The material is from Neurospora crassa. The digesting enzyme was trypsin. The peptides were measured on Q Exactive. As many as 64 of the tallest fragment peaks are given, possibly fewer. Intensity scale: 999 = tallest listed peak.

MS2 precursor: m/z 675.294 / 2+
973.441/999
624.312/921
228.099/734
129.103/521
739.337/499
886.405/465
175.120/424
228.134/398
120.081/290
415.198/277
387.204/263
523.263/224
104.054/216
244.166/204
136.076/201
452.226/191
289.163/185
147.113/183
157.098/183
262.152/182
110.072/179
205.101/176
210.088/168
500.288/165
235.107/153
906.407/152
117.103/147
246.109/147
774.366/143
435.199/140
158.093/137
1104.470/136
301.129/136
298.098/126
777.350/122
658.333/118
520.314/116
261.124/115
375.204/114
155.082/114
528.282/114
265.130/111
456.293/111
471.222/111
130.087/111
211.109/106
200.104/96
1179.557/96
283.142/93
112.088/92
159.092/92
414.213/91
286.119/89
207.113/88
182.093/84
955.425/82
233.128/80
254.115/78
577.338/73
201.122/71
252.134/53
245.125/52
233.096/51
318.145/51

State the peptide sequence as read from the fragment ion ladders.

Given a precursor m/z of 675.294 and a charge of 2+, the neutral mass equals 1348.573 Da.

From the C-terminus, the y series, with water plus one proton (19.018) as its origin:
y1 175.120: +156.102 = R
y? 289.163: +114.043 = maybe N, or G + G
y? 452.226: +163.063 = Y
y? 523.263: +71.037 = A
y? 624.312: +101.049 = T
y? 739.337: +115.025 = D
y? 886.405: +147.068 = F
y? 973.441: +87.036 = S
y? 1104.470: +131.029 = M
Step from the last y ion to MH+: 245.11 = a gap of unknown composition

Together the steps give {245.11}MSFDTAY{114.043}R, with each open stretch written as its mass.

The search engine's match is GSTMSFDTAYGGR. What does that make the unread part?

- GST: calculated 245.101, observed 245.11
- GG: calculated 114.043, observed 114.043
The peptide's calculated mass is 1348.572 Da.

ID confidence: 99%
Matched peaks: 104.054 immonium M | 112.088 immonium R-NH3 | 120.081 immonium F | 136.076 immonium Y | 158.093 y1-NH3 | 175.120 y1 | 205.101 int(TM-CO) | 207.113 int(SF-CO) | 228.099 b3-H2O | 233.096 int(TM) | 235.107 int(SF) | 246.109 b3 | 289.163 y3 | 435.199 y4-NH3 | 452.226 y4 | 523.263 y5 | 624.312 y6 | 739.337 y7 | 886.405 y8 | 955.425 y9-H2O | 973.441 y9 | 1104.470 y10